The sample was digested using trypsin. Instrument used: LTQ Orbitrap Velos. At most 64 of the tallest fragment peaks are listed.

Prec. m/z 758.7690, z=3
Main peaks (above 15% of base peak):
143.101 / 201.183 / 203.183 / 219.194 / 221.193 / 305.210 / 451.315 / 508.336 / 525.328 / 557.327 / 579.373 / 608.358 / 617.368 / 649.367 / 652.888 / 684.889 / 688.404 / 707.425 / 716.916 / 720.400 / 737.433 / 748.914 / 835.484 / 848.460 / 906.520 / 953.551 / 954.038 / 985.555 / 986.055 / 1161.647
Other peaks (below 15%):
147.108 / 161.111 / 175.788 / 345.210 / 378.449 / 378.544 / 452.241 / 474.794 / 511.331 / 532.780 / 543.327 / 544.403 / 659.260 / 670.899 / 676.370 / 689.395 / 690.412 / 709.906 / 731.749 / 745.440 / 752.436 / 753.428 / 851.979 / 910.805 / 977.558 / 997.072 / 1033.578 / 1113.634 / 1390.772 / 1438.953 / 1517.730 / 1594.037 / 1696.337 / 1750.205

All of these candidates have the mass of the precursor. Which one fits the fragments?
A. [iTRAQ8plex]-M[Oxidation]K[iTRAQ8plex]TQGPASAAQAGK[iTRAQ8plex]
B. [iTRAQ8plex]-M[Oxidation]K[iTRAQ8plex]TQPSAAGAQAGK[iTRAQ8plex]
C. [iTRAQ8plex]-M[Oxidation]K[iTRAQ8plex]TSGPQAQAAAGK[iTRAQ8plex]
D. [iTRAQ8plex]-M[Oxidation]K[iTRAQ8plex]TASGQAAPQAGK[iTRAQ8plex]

B, [iTRAQ8plex]-M[Oxidation]K[iTRAQ8plex]TQPSAAGAQAGK[iTRAQ8plex].

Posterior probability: 99%
Peak identities:
737.433 prec-CH4SO 3+
557.327 b4 2+
1161.647 y10
508.336 y2
579.373 y3
906.520 y7
835.484 y6
720.400 b8 2+
684.889 b7 2+
649.367 b6 2+
305.210 whole tag
848.460 b11 2+
451.315 y1
707.425 y4
748.914 b9 2+
977.558 y8
676.370 b7-NH3 2+
452.241 b1
690.412 y4-NH3
1113.634 b4